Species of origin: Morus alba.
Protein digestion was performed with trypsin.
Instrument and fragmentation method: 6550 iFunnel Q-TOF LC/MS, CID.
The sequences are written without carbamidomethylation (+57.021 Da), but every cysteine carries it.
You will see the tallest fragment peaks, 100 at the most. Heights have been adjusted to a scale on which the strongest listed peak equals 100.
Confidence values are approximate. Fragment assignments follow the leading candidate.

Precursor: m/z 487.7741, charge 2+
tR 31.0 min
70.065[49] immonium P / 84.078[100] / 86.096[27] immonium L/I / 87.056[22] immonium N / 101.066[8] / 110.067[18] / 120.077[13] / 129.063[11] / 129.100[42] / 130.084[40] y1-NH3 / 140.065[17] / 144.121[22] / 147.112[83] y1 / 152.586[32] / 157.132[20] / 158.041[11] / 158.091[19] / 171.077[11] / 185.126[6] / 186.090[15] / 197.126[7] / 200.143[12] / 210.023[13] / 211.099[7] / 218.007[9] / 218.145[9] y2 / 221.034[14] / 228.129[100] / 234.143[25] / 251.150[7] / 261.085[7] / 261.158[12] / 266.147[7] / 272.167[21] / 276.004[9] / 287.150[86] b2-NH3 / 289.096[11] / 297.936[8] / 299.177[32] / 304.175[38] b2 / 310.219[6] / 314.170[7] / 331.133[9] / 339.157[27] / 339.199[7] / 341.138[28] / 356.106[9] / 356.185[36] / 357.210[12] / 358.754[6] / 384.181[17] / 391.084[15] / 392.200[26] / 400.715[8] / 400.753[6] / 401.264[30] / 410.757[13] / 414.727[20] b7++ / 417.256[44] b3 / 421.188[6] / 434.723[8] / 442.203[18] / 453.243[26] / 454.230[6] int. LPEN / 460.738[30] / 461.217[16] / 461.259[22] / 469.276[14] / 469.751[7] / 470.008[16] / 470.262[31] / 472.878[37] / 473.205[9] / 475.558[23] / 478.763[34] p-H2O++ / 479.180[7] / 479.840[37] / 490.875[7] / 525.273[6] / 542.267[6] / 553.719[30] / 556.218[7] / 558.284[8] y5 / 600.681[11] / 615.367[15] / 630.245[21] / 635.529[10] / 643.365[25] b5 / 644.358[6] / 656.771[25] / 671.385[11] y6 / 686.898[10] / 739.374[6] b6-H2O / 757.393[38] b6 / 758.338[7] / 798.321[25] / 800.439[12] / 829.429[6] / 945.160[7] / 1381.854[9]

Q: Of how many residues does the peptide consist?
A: Number of residues: 8.

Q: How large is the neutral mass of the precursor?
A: Result 973.534 Da; calc: (m/z − 1.00728) × 2.

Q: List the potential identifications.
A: FRLPENAK (secure)